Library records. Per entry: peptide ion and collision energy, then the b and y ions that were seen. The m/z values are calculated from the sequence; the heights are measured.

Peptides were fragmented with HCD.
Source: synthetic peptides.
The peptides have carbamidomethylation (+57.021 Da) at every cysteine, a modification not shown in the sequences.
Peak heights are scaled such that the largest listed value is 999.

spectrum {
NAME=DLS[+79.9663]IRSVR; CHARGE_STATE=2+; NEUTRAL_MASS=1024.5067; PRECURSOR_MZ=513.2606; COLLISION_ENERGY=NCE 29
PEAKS
175.119 [549] y1
229.118 [80] b2
259.164 [280] y4(2+)
274.187 [50] y2
315.706 [999] y5(2+)
361.219 [190] y3
399.205 [220] y6(2+)
517.320 [70] y4
630.405 [30] y5
797.403 [40] y6
}

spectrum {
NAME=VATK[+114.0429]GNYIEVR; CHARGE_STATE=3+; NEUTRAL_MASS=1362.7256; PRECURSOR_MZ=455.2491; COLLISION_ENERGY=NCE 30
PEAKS
171.113 [230] b2
175.119 [160] y1
258.661 [40] y4(2+)
274.187 [430] y2
340.192 [30] y5(2+)
397.214 [50] y6(2+)
403.230 [999] y3
516.314 [619] y4
546.793 [130] y8(2+)
571.320 [30] b5
597.317 [170] y9(2+)
632.836 [70] y10(2+)
679.377 [240] y5
685.363 [60] b6
793.420 [80] y6
848.426 [90] b7
850.442 [549] y7
1092.580 [20] y8
}

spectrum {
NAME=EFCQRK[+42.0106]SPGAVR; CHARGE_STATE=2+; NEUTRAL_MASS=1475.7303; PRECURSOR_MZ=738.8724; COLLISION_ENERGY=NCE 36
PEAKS
175.119 [999] y1
274.187 [80] y2
402.246 [60] y4
499.299 [649] y5
520.802 [70] y9(2+)
586.331 [639] y6
674.351 [659] y11(2+)
721.309 [90] b5
756.436 [609] y7
978.446 [290] b7
1132.520 [60] b9
1203.557 [320] b10
1302.626 [250] b11
}

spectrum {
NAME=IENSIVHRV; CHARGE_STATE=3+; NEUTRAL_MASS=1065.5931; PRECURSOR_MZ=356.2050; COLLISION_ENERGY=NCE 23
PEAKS
206.127 [41] y3(2+)
243.134 [163] b2
255.661 [82] y4(2+)
274.187 [143] y2
312.203 [61] y5(2+)
355.719 [194] y6(2+)
357.177 [20] b3
411.246 [775] y3
412.741 [560] y7(2+)
444.209 [102] b4
477.262 [999] y8(2+)
510.315 [958] y4
623.399 [224] y5
710.431 [214] y6
824.474 [10] y7
}

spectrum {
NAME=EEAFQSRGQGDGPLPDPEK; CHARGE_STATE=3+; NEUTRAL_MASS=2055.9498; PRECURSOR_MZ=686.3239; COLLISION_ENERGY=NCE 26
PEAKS
147.113 [70] y1
259.092 [290] b2
293.148 [100] y5(2+)
330.130 [130] b3
373.208 [589] y3
398.216 [200] y7(2+)
426.727 [120] y8(2+)
477.198 [50] b4
488.235 [20] y4
585.288 [689] y5
605.291 [10] y12(2+)
631.773 [20] b12(2+)
683.341 [120] y13(2+)
698.372 [90] y6
726.857 [939] y14(2+)
790.887 [939] y15(2+)
795.425 [250] y7
852.446 [320] y8
864.421 [579] y16(2+)
899.940 [999] y17(2+)
964.461 [60] y18(2+)
967.473 [80] y9
1024.495 [180] y10
1209.575 [50] y12
}

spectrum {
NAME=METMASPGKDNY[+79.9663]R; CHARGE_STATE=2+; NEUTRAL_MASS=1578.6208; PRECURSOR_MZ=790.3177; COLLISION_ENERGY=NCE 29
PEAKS
175.119 [30] y1
261.090 [140] b2
362.138 [310] b3
465.197 [140] y7(2+)
493.179 [40] b4
508.714 [100] y8(2+)
532.192 [150] y3
544.232 [50] y9(2+)
564.216 [50] b5
609.752 [150] y10(2+)
647.219 [110] y4
651.248 [60] b6
660.276 [460] y11(2+)
832.335 [140] y6
929.388 [999] y7
1016.420 [380] y8
1087.457 [250] y9
1218.497 [100] y10
1319.545 [140] y11
}

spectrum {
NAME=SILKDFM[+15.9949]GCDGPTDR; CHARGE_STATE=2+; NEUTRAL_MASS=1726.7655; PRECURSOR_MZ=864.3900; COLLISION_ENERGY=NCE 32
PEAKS
175.119 [260] y1
201.123 [390] b2
290.146 [40] y2
314.207 [130] b3
391.194 [40] y3
488.246 [40] y4
545.268 [999] y5
557.329 [210] b5
660.295 [90] y6
704.398 [50] b6
707.790 [420] y12(2+)
764.332 [340] y13(2+)
820.325 [110] y7
877.347 [440] y8
1024.382 [120] y9
1171.451 [220] y10
1183.512 [150] b10
1286.478 [340] y11
1414.573 [100] y12
}

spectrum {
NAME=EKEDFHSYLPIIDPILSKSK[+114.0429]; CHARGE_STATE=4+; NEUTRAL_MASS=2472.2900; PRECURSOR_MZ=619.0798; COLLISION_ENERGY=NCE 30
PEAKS
261.156 [40] y1
338.703 [40] y5(2+)
348.188 [160] y2
387.187 [10] b3
416.196 [10] b10(3+)
437.190 [10] b7(2+)
443.771 [480] y7(2+)
476.283 [120] y3
501.285 [40] y8(2+)
502.214 [20] b4
518.722 [30] b8(2+)
562.279 [50] b14(3+)
563.315 [500] y4
575.264 [340] b9(2+)
623.791 [380] b10(2+)
662.895 [20] y11(2+)
676.399 [999] y5
680.333 [589] b11(2+)
736.875 [120] b12(2+)
789.483 [150] y6
794.388 [629] b13(2+)
842.914 [50] b14(2+)
886.536 [260] y7
899.457 [20] b15(2+)
1001.563 [70] y8
1036.437 [30] b8
1114.647 [10] y9
1149.521 [200] b9
1359.658 [30] b11
}

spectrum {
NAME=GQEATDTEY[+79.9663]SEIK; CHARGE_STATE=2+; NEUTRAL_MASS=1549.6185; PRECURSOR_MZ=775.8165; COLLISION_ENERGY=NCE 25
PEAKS
147.113 [150] y1
186.087 [779] b2
260.197 [70] y2
315.130 [410] b3
386.167 [300] b4
389.239 [20] y3
476.271 [100] y4
487.215 [180] b5
602.242 [80] b6
683.276 [180] y11(2+)
703.289 [30] b7
719.301 [220] y5
848.344 [230] y6
949.391 [430] y7
1064.418 [649] y8
1075.362 [30] b9
1165.466 [999] y9
1236.503 [649] y10
1365.546 [330] y11
}

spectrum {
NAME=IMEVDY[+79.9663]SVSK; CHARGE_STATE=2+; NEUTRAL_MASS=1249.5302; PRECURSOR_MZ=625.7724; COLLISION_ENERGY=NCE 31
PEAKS
147.113 [200] y1
234.145 [230] y2
245.132 [649] b2
333.213 [70] y3
374.174 [270] b3
389.655 [60] y6(2+)
420.245 [190] y4
439.189 [20] y7(2+)
569.230 [60] y9(2+)
663.275 [350] y5
778.302 [769] y6
877.370 [979] y7
1006.413 [999] y8
1137.453 [509] y9
}

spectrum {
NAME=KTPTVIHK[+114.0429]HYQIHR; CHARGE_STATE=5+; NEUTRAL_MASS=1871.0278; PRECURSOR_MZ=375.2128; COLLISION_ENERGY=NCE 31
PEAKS
175.119 [986] y1
230.150 [219] b2
312.178 [739] y2
358.696 [356] y5(2+)
411.551 [438] y8(3+)
425.262 [835] y3
427.225 [356] y6(2+)
428.250 [192] b4
449.246 [192] y9(3+)
482.269 [233] y10(3+)
515.951 [137] y11(3+)
548.294 [520] y7(2+)
553.320 [657] y4
616.823 [903] y8(2+)
673.365 [315] y9(2+)
716.384 [999] y5
853.443 [780] y6
1095.581 [82] y7
}

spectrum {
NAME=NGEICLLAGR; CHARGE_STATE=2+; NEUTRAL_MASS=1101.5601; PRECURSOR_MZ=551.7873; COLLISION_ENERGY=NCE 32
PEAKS
172.072 [290] b2
175.119 [50] y1
232.140 [110] y2
301.114 [500] b3
303.178 [240] y3
345.192 [30] y6(2+)
401.734 [30] y7(2+)
414.198 [40] b4
416.262 [280] y4
529.346 [310] y5
574.229 [10] b5
689.376 [999] y6
802.460 [709] y7
931.503 [110] y8
988.524 [70] y9
}

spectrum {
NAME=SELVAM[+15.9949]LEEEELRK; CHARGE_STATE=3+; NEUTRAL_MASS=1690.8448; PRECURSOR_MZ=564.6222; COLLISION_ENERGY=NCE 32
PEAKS
147.113 [40] y1
217.082 [999] b2
303.214 [60] y2
330.166 [260] b3
402.217 [10] y6(2+)
416.298 [90] y3
429.234 [20] b4
466.738 [20] y7(2+)
500.271 [10] b5
523.280 [90] y8(2+)
545.341 [80] y4
596.798 [230] y9(2+)
632.316 [699] y10(2+)
674.383 [120] y5
681.850 [400] y11(2+)
738.392 [350] y12(2+)
802.914 [20] y13(2+)
803.426 [210] y6
932.468 [230] y7
1045.552 [240] y8
1192.588 [30] y9
1263.625 [70] y10
}

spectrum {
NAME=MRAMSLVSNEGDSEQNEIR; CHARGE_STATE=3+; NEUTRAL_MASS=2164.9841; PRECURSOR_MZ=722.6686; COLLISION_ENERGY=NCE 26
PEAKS
175.119 [400] y1
288.203 [210] y2
417.246 [80] y3
438.215 [90] y7(2+)
438.725 [70] b8(2+)
490.226 [240] b4
495.747 [60] b9(2+)
531.289 [360] y4
560.268 [440] b10(2+)
577.258 [80] b5
659.347 [460] y5
689.297 [310] y12(2+)
689.808 [170] b13(2+)
690.343 [999] b6
788.390 [430] y6
789.411 [889] b7
875.422 [400] y7
876.443 [380] b8
990.486 [539] b9
1047.470 [949] y9
1119.529 [100] b10
1176.513 [220] y10
1290.556 [80] y11
1291.577 [70] b12
1377.588 [70] y12
1378.609 [90] b13
}